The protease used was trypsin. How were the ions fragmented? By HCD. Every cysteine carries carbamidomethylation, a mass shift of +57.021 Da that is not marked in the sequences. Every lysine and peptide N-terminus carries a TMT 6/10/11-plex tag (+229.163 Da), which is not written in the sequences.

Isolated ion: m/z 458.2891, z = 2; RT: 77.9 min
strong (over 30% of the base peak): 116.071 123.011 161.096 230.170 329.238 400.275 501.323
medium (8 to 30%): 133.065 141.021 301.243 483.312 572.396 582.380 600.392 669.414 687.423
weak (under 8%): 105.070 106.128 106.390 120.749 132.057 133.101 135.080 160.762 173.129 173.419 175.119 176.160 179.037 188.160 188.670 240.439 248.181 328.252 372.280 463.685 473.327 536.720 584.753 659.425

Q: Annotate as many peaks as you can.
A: [(116.071, "y1"), (230.170, "intact tag"), (301.243, "a1"), (329.238, "b1"), (372.280, "a2"), (400.275, "b2"), (473.327, "a3"), (483.312, "b3-H2O"), (501.323, "b3"), (572.396, "a4"), (582.380, "b4-H2O"), (600.392, "b4"), (659.425, "a5"), (669.414, "b5-H2O"), (687.423, "b5")]

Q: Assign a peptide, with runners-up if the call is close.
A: VATVSLP - 99%

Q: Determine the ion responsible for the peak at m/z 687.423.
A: Peak at m/z 687.423, assigned b5: the first 5 residues (VATVS), charge 1+.

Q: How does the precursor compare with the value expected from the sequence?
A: Theoretical m/z = 458.2893, thus error = -0.4 ppm.

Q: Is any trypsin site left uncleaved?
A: Missed sites: 0.

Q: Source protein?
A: Trypsin (P00761, Sus scrofa), residues 108 to 114.